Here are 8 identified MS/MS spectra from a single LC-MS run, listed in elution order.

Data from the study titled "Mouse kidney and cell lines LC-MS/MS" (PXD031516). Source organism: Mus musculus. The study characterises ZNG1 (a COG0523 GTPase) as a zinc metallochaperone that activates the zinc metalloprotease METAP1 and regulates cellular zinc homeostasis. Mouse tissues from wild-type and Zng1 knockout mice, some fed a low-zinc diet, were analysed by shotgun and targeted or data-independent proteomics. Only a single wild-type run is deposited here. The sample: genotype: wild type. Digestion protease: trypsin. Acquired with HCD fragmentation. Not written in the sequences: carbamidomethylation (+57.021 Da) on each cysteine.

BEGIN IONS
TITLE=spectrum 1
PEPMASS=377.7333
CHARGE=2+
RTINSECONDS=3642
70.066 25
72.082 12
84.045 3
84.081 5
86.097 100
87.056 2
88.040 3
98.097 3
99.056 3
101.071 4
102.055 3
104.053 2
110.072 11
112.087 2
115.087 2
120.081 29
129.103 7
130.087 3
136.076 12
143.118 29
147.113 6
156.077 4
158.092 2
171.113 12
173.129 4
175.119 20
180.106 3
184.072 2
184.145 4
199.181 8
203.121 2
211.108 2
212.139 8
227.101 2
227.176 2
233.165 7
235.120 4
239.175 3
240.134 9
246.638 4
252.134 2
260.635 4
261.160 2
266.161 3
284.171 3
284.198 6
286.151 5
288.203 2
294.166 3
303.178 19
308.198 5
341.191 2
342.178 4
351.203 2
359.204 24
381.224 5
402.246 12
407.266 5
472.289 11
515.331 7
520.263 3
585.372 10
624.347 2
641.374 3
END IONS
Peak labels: {"70.066": "P immonium", "72.082": "V immonium", "86.097": "L/I immonium", "112.087": "R-NH3 immonium", "158.092": "y1-NH3", "175.119": "y1", "212.139": "a3", "240.134": "b3", "402.246": "y4", "515.331": "y5"}
Best match: APALAGVR
ID confidence: 85%

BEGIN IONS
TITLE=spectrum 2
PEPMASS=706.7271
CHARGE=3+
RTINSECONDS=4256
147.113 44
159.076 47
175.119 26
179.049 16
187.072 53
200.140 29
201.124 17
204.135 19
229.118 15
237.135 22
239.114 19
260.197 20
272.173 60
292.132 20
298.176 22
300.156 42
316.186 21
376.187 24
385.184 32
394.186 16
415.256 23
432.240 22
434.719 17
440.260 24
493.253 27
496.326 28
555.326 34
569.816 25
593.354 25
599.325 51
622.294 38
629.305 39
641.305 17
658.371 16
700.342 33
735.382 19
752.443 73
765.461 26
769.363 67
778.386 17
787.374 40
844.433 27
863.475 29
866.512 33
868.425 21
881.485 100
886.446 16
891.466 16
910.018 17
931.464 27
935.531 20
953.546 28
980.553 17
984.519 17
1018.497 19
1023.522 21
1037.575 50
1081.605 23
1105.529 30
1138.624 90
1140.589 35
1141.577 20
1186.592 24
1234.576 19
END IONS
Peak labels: {"147.113": "y1", "159.076": "a2", "187.072": "b2", "201.124": "internal VE-CO", "229.118": "internal VE", "237.135": "internal HV", "260.197": "y2", "300.156": "b3", "394.186": "internal GAQH", "432.240": "y8-H2O²⁺", "496.326": "y4", "555.326": "b5", "569.816": "b11²⁺", "752.443": "y7", "765.461": "b7", "863.475": "y8-H2O", "866.512": "b8", "881.485": "y8", "910.018": "y17²⁺", "935.531": "b9-H2O", "953.546": "b9", "980.553": "y9", "1037.575": "y10", "1081.605": "b10", "1138.624": "b11"}
Best match: DALVRPLTSQGVEGAQHVIK
ID confidence: 99%
Looks chimeric with: HTFSGVASVESSSGEAFHVGK/3 at m/z 707.34, with y2 204.135, b2 239.114, y4 440.260, b6 629.305, y6 658.371, b7 700.342, b8 787.374, y8 844.433, b9 886.446, y9 931.464, y10 1018.497, y11 1105.529, y12 1234.576

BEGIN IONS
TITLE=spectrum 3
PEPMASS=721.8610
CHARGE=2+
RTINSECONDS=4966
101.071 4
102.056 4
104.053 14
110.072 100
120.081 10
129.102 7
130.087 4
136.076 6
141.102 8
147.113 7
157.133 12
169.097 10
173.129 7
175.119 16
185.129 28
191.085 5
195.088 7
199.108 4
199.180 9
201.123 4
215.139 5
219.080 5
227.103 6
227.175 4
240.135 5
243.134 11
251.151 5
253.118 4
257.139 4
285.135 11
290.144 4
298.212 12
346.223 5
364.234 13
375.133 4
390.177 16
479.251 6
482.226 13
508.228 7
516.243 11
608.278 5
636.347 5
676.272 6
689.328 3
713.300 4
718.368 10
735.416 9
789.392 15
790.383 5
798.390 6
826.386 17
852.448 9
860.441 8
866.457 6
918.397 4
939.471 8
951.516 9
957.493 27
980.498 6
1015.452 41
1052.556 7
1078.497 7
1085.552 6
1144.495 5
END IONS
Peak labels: {"102.056": "E immonium", "157.133": "a2", "175.119": "y1", "185.129": "b2", "290.144": "y2", "298.212": "b3", "508.228": "y8²⁺", "516.243": "y4", "676.272": "y5", "918.397": "y7", "1015.452": "y8", "1144.495": "y9"}
Best match: ALLEPELCPEDR isolated at M+1
ID confidence: 85%

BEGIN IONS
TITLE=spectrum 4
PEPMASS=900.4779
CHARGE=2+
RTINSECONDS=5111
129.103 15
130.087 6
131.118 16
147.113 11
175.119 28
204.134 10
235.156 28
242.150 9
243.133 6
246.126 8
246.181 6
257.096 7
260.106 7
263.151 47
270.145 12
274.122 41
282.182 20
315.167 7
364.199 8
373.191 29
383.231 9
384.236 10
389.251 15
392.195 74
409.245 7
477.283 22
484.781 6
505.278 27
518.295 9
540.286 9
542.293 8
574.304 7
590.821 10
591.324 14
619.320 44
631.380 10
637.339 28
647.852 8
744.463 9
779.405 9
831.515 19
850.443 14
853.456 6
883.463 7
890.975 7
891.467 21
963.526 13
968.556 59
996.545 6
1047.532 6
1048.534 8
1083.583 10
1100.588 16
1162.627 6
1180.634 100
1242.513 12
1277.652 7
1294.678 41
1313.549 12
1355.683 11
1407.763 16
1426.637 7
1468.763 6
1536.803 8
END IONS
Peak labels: {"129.103": "y1-H2O", "130.087": "y1-NH3", "147.113": "y1", "204.134": "y2", "315.167": "y3-NH3", "883.463": "b7", "891.467": "precursor-H2O²⁺", "968.556": "a8", "996.545": "b8", "1355.683": "b11", "1468.763": "b12"}
Best match: REVEIQQLTEELQGK
ID confidence: 90%

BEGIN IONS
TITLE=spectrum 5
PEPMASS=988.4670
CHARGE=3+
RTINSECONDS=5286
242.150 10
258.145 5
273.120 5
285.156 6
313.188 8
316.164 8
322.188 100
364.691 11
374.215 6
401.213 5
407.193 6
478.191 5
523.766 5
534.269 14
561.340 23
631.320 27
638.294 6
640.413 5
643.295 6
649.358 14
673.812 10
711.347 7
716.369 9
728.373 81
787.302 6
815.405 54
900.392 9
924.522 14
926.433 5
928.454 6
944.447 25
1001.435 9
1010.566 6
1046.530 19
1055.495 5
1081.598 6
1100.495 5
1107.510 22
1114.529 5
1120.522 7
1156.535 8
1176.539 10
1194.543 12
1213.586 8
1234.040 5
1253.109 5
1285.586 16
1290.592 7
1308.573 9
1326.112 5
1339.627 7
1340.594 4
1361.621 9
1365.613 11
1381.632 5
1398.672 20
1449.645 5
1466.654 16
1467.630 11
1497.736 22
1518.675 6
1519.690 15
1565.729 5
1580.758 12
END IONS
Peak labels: {"258.145": "internal VTG", "273.120": "internal TGN", "285.156": "b3", "316.164": "y5²⁺", "322.188": "y2", "364.691": "y6²⁺", "407.193": "internal PPPD", "534.269": "y4", "631.320": "y5", "643.295": "b11²⁺", "711.347": "y6-NH3", "728.373": "y6", "815.405": "y7", "926.433": "y8-H2O", "928.454": "b8", "944.447": "y8", "1107.510": "y9", "1156.535": "b10", "1176.539": "y10-H2O", "1194.543": "y10", "1285.586": "b11", "1365.613": "y12", "1381.632": "b12-NH3", "1398.672": "b12", "1466.654": "y13", "1497.736": "b13", "1565.729": "y14", "1580.758": "b14-H2O"}
Best match: GQVTLYEHNNELVTGNSYESPPPDFR
ID confidence: 99%

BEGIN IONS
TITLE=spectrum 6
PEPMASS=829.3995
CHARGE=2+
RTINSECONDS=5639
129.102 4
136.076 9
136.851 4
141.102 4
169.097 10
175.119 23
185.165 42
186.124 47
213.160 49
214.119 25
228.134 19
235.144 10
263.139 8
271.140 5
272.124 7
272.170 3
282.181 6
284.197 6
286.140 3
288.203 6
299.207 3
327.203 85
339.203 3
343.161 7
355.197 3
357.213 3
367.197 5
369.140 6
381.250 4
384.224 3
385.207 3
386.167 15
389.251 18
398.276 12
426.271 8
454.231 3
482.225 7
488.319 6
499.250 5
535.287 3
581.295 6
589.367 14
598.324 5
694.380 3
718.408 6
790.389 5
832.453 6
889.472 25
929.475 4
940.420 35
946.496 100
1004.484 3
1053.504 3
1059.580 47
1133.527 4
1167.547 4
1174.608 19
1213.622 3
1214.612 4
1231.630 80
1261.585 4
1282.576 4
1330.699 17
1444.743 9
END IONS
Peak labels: {"136.076": "Y immonium", "175.119": "y1", "235.144": "a2", "263.139": "b2", "940.420": "y8", "1053.504": "y9", "1167.547": "y10", "1282.576": "y11"}
Best match: VYLDNLPSASMYER
ID confidence: 90%
Looks chimeric with: VLNVGDIGGNETVTLR/2 at m/z 828.95, with b2 213.160, y2 288.203, b3 327.203, y3 389.251, b4 426.271, y4 488.319, y5 589.367, b6 598.324, y6 718.408, y7 832.453, y8 889.472, y9 946.496, y10 1059.580, y11 1174.608, y12 1231.630, y13 1330.699, y14 1444.743

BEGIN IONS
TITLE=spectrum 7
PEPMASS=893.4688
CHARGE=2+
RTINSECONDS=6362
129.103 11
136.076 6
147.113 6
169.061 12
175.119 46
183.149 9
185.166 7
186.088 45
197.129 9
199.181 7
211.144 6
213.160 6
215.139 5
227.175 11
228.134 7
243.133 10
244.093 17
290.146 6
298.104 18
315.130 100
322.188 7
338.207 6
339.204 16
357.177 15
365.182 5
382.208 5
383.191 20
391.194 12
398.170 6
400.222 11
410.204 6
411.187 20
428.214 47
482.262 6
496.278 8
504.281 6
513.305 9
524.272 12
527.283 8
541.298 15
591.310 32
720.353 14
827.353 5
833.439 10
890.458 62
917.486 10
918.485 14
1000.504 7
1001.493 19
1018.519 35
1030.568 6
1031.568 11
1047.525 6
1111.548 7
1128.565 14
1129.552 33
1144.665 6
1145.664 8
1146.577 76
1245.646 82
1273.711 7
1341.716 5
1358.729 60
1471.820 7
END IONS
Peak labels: {"169.061": "b2-NH3", "175.119": "y1", "185.166": "internal LV-CO", "186.088": "b2", "197.129": "internal LT-H2O", "199.181": "internal IL-CO", "213.160": "internal LV", "215.139": "internal LT", "227.175": "internal IL", "228.134": "internal VQ", "243.133": "internal EI", "244.093": "internal NE", "290.146": "y2", "298.104": "b3-NH3", "315.130": "b3", "357.177": "internal NEI", "391.194": "y3", "400.222": "a4", "410.204": "b4-H2O", "411.187": "b4-NH3", "428.214": "b4", "504.281": "y4", "513.305": "a5", "524.272": "b5-NH3", "541.298": "b5", "591.310": "y5", "720.353": "y6", "833.439": "y7", "890.458": "y8", "1000.504": "y9-H2O", "1001.493": "y9-NH3", "1018.519": "y9", "1128.565": "y10-H2O", "1129.552": "y10-NH3", "1146.577": "y10", "1245.646": "y11", "1358.729": "y12", "1471.820": "y13"}
Best match: ANEILVQQGLESLTDR
ID confidence: 99%

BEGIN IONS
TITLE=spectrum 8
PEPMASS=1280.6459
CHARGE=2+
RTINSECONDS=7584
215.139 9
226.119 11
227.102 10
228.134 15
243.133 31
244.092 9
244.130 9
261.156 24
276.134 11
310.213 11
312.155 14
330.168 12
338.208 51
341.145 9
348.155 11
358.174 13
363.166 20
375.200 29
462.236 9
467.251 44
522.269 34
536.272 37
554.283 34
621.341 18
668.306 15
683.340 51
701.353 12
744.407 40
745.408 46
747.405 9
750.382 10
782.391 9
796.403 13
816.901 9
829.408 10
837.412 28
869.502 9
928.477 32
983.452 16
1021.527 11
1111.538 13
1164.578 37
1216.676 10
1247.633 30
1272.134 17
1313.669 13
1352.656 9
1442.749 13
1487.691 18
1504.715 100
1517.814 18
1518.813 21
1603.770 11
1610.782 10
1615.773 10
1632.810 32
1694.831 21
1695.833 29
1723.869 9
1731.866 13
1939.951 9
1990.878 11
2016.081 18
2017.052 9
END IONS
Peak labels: {"215.139": "internal LE-CO", "227.102": "internal PE", "228.134": "internal QV", "243.133": "internal LE", "244.130": "y2-NH3", "261.156": "y2", "276.134": "internal FQ", "310.213": "a3", "312.155": "internal LES-H2O", "330.168": "internal LES", "338.208": "b3", "358.174": "y3-NH3", "363.166": "internal SFQ", "375.200": "y3", "462.236": "internal SFQV", "467.251": "b4", "522.269": "y4", "536.272": "b5-H2O", "554.283": "b5", "621.341": "y5", "668.306": "internal PCPEAI", "683.340": "b6-H2O", "701.353": "b6", "750.382": "y6", "816.901": "y14²⁺", "829.408": "b7", "837.412": "y7", "928.477": "b8", "1021.527": "y9", "1247.633": "y11", "1272.134": "precursor-NH3²⁺", "1313.669": "b11", "1487.691": "y13-NH3", "1504.715": "y13", "1610.782": "b14", "1615.773": "y14-NH3", "1632.810": "y14", "1723.869": "b15", "1731.866": "y15", "1939.951": "b17"}
Best match: [Gln->pyro-Glu]-QLLESFQVKPCPEAISEVFNNK
ID confidence: 99%